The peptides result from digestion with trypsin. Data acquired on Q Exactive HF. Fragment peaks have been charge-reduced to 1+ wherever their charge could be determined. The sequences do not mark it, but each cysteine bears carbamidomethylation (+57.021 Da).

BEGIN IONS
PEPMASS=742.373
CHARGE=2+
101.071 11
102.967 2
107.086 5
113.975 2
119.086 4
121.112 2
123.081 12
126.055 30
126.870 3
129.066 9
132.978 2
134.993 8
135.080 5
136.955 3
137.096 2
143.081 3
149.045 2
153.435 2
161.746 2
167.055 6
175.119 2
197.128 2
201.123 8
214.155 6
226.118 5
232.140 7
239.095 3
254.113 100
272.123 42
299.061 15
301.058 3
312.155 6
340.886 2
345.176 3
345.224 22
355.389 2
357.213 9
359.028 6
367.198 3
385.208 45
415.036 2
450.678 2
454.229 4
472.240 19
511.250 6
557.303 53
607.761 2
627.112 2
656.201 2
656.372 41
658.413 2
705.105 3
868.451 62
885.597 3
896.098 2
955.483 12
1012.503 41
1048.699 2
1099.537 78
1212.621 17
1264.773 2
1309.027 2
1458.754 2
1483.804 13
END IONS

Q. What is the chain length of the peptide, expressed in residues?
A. 14 residues.

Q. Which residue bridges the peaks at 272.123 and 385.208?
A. Difference 113.085, in line with leucine or isoleucine (L/I) (residue mass 113.084).

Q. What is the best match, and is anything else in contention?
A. (+42.01)-TQISGSPDVPDLGR
Match probability: 99%

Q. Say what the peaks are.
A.
101.071 → immonium Q
175.119 → y1
197.128 → internal VP
201.123 → internal IS
232.140 → y2
254.113 → b2-H2O
272.123 → b2
312.155 → internal PDV
345.176 → internal ISGS
345.224 → y3
357.213 → a3
367.198 → b3-H2O
385.208 → b3
454.229 → b4-H2O
472.240 → b4
511.250 → b5-H2O
557.303 → y5
656.372 → y6
868.451 → y8
955.483 → y9
1012.503 → y10
1099.537 → y11
1212.621 → y12

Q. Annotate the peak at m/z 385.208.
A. The peak at m/z 385.208 belongs to b3, i.e. the first 3 residues (TQI), charge 1+.

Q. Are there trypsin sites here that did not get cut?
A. Missed cleavages: none.